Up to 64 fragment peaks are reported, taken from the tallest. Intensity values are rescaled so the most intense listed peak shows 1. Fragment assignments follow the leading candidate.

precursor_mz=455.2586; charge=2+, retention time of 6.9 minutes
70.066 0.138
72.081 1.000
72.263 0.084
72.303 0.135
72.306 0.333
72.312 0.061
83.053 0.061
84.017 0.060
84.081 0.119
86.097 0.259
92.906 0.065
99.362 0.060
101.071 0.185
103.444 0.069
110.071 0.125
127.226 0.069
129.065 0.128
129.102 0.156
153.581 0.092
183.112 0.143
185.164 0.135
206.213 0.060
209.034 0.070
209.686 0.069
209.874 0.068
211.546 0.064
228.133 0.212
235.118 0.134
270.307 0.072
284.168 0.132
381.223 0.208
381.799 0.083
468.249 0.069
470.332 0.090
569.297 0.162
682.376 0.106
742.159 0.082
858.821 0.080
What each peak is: immonium P = 70.066, immonium V = 72.081, immonium K-NH3 = 84.081, immonium L/I = 86.097, a2 = 101.071, immonium H = 110.071, b2 = 129.065, y1-H2O = 129.102, b3 = 228.133, PH internal = 235.118, y2 = 284.168, y3 = 381.223, y4 = 468.249, y5 = 569.297, y6 = 682.376
Best hit: GAVITSPHK (0.99)
Molecular formula: C40H68N12O12 | Precursor mass error: -5.8 ppm | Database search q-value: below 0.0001

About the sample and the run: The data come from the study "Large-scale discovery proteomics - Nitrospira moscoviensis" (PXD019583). The sample is from Nitrospira moscoviensis. Proteolysis: trypsin. The instrument in this experiment was Q Exactive.